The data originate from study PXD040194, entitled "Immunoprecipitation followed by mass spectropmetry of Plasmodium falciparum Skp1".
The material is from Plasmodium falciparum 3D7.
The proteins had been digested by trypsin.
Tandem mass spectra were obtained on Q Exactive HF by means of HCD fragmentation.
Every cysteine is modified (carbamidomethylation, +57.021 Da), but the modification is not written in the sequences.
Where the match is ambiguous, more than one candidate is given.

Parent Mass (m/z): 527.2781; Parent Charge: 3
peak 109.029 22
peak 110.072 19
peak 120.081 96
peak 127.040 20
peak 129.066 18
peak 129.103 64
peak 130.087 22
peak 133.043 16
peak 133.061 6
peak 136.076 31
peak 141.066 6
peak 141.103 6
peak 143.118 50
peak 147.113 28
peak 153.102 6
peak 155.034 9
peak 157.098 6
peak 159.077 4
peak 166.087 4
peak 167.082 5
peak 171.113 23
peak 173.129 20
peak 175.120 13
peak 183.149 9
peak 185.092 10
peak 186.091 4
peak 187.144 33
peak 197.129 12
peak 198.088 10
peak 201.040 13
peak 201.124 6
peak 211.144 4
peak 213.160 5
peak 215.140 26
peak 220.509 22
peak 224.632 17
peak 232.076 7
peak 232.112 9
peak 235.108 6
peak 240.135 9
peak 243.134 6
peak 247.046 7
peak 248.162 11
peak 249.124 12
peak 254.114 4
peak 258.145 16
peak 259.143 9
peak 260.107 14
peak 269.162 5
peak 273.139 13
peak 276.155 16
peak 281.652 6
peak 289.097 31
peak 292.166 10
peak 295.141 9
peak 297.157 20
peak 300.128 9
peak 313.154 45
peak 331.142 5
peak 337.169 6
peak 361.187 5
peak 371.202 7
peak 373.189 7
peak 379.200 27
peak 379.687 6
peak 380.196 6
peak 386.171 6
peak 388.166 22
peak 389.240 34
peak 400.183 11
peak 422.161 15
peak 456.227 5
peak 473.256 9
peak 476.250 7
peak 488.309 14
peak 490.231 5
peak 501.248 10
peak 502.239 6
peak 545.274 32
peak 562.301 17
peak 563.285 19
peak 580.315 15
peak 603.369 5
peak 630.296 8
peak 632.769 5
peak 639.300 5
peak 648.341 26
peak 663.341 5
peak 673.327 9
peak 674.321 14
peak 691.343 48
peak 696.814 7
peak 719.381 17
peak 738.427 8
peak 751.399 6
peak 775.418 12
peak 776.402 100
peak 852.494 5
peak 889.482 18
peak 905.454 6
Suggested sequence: KYSPSQIGACVLEK - very strong, 99%
Molecular formula: C69H114N18O22S
Theoretical neutral mass: 1578.8076 Da
Precursor mass error: +3.1 ppm
Intensity explained: 47%
Bond coverage: 12 of 13
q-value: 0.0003
Protein match: Heat shock protein 70 (PF3D7_1134000, Q8II24)
Order not shown by the fragments: K1-Y2
Assigned peaks:
147.113,y1
276.155,y2
389.240,y3
488.309,y4
648.341,y5
719.381,y6
776.402,y7
889.482,y8
292.166,b2
379.200,b3
476.250,b4
563.285,b5
691.343,b6
129.103,y1-H2O
130.087,y1-NH3
258.145,y2-H2O
361.187,b3-H2O
545.274,b5-H2O
273.139,b5-H2O++
673.327,b6-H2O
674.321,b6-NH3
337.169,b6-H2O++
289.097,GAC internal
295.141,PSQ-H2O internal
313.154,PSQ internal
331.142,ACV internal
373.189,CVL internal
388.166,GACV internal
400.183,SPSQ internal
133.043,imm(C(cam))
136.076,imm(Y)